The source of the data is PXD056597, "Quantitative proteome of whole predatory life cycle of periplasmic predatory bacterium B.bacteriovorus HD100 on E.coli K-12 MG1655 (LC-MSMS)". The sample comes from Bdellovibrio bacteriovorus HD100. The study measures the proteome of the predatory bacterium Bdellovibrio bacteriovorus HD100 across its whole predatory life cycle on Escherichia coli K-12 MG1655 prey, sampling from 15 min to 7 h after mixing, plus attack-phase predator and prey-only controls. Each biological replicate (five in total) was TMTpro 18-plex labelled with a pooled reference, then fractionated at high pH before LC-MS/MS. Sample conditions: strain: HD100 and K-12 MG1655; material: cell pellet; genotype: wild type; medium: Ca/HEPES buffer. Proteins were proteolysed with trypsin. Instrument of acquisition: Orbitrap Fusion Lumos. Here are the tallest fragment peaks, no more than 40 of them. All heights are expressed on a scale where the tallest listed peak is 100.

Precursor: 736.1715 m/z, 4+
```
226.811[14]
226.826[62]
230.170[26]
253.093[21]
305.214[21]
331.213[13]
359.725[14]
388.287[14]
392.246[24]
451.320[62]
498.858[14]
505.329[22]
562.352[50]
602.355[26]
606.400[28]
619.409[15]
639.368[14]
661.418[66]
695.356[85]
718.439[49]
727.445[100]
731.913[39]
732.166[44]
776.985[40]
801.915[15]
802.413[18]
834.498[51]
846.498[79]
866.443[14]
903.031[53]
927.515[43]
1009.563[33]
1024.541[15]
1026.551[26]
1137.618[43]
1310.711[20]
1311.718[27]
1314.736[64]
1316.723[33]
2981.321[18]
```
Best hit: [+304.2071]-SIGVGQYQHDVNQSQLK[+304.2071]K[+304.2071] 99%
Modified residues: a TMTpro tag on the N-terminus, a TMTpro tag on K17 and a TMTpro tag on K18
Theoretical neutral mass: 2940.6603 Da
Share of listed intensity explained: 69%
Bond coverage: 15 of 17
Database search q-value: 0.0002
From protein: S1 motif domain-containing protein (Bd0954, Q6MPA5)
Taxon: Bdellovibrio bacteriovorus
Observed mass: 2940.657 Da
Residues the ladder does not order: S14-Q15, L16-K17
What each peak is:
253.09 int. HD
305.21 whole tag
392.25 b1
451.32 y1
498.86 y3²⁺
505.33 b2
562.35 b3
602.36 y10³⁺
606.40 y5²⁺
661.42 b4
695.36 b10²⁺
718.44 b5
727.45 y7²⁺
731.91 precursor-NH3⁴⁺
732.17 precursor-NH3⁴⁺+i
776.99 y8²⁺
801.92 b12²⁺
802.41 b12²⁺+i
834.50 y9²⁺
846.50 b6
903.03 y10²⁺
1009.56 b7
1137.62 b8